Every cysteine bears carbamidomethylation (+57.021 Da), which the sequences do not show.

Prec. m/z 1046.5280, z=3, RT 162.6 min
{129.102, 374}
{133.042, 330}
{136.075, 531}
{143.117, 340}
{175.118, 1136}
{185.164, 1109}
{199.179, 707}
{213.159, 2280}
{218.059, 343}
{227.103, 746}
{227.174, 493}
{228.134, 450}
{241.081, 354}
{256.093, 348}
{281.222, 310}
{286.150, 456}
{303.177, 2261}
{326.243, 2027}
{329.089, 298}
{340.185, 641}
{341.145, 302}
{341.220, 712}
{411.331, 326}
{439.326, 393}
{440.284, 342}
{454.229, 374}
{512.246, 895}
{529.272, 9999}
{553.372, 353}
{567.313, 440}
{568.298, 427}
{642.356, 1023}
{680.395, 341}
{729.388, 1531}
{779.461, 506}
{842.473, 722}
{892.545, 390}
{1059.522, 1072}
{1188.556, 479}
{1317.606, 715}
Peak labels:
ion	m/z
y4	529.272
b2	213.159
y2	303.177
b3	326.243
y6	729.388
y1	175.118
a2	185.164
y9	1059.522
y5	642.356
y4-NH3	512.246
int PE	227.103
y7	842.473
y11	1317.606
int LIN	341.220
int LI-CO	199.179
int PEL	340.185
b7	779.461
int LI	227.174
y10	1188.556
y2-NH3	286.150
int IN	228.134
int PELLD	568.298
b4	439.326
b8	892.545
int INPE	454.229
b5	553.372
int GC	218.059
int VLIN	440.284
imm C(cam)	133.042
a4	411.331
int NPE	341.145
First choice: LVLINPELLDQEGDTGIEEGCLSIPEQR
Chance of being right: 99%
Mods: only the fixed ones | Molecular formula: C134H221N35O49S | Bond coverage: 15 of 27 | Source protein: Peptide deformylase (fms, B4F1L7) | Protein's organism: Proteus mirabilis | Neutral mass: 3136.562 Da | Residues whose order the peaks leave open: L1-V2, P6-E7, L9-I17, G20-C21, P25-E26

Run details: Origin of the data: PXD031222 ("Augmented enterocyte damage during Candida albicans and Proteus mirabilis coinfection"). The study covers Candida albicans and Proteus mirabilis HI4320. Sample details: strain: HI4320; medium: KBM cell culture medium; treatment: none (unconditioned medium); time: 5 h. Protein cleavage by trypsin. The peptides were measured on Q Exactive HF.